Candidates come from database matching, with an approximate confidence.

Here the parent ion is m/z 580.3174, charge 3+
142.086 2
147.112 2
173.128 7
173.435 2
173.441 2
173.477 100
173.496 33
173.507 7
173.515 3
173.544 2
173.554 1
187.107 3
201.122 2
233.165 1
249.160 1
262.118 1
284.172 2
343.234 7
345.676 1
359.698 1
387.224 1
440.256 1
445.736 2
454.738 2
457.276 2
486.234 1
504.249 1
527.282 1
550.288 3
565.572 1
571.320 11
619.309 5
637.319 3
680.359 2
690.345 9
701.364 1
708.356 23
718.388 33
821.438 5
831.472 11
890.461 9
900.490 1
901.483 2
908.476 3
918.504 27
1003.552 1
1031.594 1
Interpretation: K(+58.01)SLYSAISLFNNPVK [likely]
Fragment annotation: y1+ at 147.11; int. SL-CO at 173.13; int. SL at 201.12; int. FN at 262.12; y3+ at 343.23; b6-H2O++ at 345.68; y6++ at 359.70; b3+ at 387.22; y4-NH3+ at 440.26; b8-H2O++ at 445.74; b8++ at 454.74; y4+ at 457.28; b4+ at 550.29; y5+ at 571.32; b5-H2O+ at 619.31; b5+ at 637.32; a6+ at 680.36; b6-H2O+ at 690.35; y6-NH3+ at 701.36; b6+ at 708.36; y6+ at 718.39; b7+ at 821.44; y7+ at 831.47; b8-H2O+ at 890.46; y8-H2O+ at 900.49; y8-NH3+ at 901.48; b8+ at 908.48; y8+ at 918.50; b9-H2O+ at 1003.55; y9+ at 1031.59

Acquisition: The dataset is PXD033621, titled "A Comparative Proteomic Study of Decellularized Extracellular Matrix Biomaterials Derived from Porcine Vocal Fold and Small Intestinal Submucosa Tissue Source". This one is from Sus scrofa. Sample details: material: small intestinal submucosa; treatment: decellularized (commercial). The proteins had been digested by trypsin. Source instrument: Orbitrap Fusion.